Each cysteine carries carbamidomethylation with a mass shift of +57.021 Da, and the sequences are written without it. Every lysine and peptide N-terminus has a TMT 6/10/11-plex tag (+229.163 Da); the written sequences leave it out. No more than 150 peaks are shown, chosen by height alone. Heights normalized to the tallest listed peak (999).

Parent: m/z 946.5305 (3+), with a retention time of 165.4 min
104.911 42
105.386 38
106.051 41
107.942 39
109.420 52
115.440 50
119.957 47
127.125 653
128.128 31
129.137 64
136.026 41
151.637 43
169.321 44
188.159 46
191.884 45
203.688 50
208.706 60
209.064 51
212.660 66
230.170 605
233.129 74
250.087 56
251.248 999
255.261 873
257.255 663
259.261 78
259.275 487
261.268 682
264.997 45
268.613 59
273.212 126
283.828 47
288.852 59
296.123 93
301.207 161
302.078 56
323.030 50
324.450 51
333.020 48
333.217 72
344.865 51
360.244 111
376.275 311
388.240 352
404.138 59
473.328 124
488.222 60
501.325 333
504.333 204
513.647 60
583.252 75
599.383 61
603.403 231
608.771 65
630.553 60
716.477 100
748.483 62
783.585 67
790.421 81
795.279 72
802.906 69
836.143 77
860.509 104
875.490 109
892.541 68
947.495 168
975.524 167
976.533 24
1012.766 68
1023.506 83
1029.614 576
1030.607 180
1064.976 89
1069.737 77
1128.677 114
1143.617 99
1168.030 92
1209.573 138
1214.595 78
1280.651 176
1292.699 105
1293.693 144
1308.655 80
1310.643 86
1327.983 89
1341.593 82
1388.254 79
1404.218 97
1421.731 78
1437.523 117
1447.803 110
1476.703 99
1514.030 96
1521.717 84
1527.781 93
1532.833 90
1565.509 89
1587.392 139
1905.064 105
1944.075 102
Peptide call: ASIPYVDKDMMVPDTIVQK
Probability: 99%
Modifications: only the fixed ones
Monoisotopic mass: 2836.5687 Da
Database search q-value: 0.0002
Source protein: Adenylate kinase (MGAL_10B092028, A0A8B6H7L7)
Protein positions: 316-334
Organism: Mytilus galloprovincialis
Precursor neutral mass: 2836.570 Da
Residues whose order the peaks leave open: P4-V6, K8-D9, P13-T15
Assigned peaks:
ion	m/z
reporter ion	127.125
reporter ion	128.128
reporter ion	129.137
cleaved tag	230.170
a1	273.212
b1	301.207
a2	360.244
y1	376.275
b2	388.240
a3	473.328
b3	501.325
y2	504.333
y3	603.403
y4	716.477
b6	860.509
b7	975.524
b7 isotope	976.533
y7	1029.614
y8	1128.677
b9	1447.803

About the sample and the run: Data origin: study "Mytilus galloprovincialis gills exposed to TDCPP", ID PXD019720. Sample organism: Mytilus galloprovincialis. Sample conditions: run type: fraction series; material: gills; mixed conditions: control, solvent control (acetone) and TDCPP 10 µg/L at 7 and 28 days; extract: high pH reversed-phase peptide fraction; fraction: fraction 6. Protease for the digest: trypsin. Which instrument? LTQ Orbitrap Elite.